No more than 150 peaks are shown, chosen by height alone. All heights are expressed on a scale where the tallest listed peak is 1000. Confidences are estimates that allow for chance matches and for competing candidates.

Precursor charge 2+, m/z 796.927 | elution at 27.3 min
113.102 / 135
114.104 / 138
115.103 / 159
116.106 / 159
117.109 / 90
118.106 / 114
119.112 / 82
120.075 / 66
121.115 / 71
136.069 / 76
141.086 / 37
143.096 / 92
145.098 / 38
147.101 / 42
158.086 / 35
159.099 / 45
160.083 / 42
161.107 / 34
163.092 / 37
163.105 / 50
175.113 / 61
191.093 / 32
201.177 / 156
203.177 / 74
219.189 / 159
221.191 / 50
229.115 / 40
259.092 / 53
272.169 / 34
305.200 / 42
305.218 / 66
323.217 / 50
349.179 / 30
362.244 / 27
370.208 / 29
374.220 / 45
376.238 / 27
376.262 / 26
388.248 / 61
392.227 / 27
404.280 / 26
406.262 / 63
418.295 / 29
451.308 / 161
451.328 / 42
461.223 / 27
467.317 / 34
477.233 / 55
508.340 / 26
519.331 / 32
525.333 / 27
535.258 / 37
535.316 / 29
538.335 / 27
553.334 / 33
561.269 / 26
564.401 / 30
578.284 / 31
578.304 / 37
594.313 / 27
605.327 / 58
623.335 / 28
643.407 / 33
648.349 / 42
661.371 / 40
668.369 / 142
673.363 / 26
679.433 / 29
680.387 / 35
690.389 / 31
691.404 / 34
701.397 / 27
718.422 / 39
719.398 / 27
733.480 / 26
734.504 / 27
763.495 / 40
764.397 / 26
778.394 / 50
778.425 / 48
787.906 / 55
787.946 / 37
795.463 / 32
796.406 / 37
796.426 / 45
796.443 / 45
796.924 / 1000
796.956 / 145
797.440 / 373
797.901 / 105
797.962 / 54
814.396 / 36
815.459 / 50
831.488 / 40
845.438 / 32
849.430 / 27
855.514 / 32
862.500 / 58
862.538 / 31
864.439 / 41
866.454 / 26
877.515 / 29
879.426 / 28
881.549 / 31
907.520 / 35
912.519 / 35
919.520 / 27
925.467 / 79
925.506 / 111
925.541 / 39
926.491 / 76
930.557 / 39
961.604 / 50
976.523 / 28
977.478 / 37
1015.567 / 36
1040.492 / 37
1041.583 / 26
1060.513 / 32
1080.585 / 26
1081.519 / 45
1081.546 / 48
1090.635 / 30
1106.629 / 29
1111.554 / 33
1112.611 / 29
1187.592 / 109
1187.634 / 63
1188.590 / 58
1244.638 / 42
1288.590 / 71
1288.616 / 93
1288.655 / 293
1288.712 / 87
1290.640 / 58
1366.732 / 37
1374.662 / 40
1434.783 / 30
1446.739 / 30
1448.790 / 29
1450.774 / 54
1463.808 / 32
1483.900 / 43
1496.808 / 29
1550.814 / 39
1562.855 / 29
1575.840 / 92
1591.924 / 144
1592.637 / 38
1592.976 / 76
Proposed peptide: (itraq8)-TFDFSLTGASSR [fairly confident]
PTMs: an iTRAQ 8-plex tag on the N-terminus
Elemental formula: C63[13C]7H109N18[15N]O23
Monoisotopic mass: 1591.8149 Da
Backbone bonds with an ion: 7 of 11
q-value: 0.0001
Stretches of unproven order: S5-L6, G8-A9, S10-R12
Peak identities:
mz,ion
113.102,tag reporter
114.104,tag reporter
115.103,tag reporter
116.106,tag reporter
117.109,tag reporter
118.106,tag reporter
119.112,tag reporter
121.115,tag reporter
349.179,y_3
406.262,b_1
477.233,y_5
525.333,a_2
535.316,b_2-H2O
553.334,b_2
561.269,y_6-NH3
578.284,y_6
668.369,b_3
673.363,y_7-H2O
778.394,y_8
787.906,parent-H2O++
925.467,y_9
1040.492,y_10
1187.592,y_11
1188.590,y_11 iso1
1244.638,b_9

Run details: The origin of the sample is Arachis hypogaea. Recorded for this sample: run type: fraction series; material: shell; extract: high-pH reversed-phase peptide fraction; itraq channels: mixed treatment conditions. Proteins were digested with trypsin. The instrument used was TripleTOF 5600.